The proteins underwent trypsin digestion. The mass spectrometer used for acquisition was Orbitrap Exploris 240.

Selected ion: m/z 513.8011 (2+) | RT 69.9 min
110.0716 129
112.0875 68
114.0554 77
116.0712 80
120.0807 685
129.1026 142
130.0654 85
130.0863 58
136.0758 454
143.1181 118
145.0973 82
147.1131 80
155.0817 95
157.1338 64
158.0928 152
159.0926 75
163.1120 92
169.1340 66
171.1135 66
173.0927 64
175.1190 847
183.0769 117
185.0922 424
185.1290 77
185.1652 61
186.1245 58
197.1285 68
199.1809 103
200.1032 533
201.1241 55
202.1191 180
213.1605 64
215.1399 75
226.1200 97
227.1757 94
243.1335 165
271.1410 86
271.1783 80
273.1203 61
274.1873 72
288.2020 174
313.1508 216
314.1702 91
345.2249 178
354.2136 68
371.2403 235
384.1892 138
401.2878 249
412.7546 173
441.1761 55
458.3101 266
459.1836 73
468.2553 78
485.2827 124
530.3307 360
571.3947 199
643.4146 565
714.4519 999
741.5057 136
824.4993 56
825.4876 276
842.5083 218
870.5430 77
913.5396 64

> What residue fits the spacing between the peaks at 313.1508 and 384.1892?
The residue mass of alanine (A) is 71.0371, which matches the gap of 71.0384.

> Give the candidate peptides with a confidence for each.
[Acetyl]-AAQALELLR
Certainty: 99%
Other contenders: none

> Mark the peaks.
imm R-17: 112.0875
b1: 114.0554
AL-28 internal: 157.1338
y1-17: 158.0928
y1: 175.1190
b2: 185.0922
AL internal: 185.1290
LL-28 internal: 199.1809
AQ internal: 200.1032
LE-28 internal: 215.1399
LL internal: 227.1757
LE internal: 243.1335
AQA internal: 271.1410
y2-17: 271.1783
y2: 288.2020
b3: 313.1508
ALE internal: 314.1702
b4: 384.1892
y3: 401.2878
y7-18(2+): 412.7546
y4: 530.3307
y5: 643.4146
y6: 714.4519
y7-18: 824.4993
y7-17: 825.4876
y7: 842.5083
y8: 913.5396

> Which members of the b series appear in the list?
b1, b2, b3 and b4.

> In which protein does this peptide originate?
26S proteasome non-ATPase regulatory subunit 5 (PSMD5, G1SPD2), residues 2 to 10.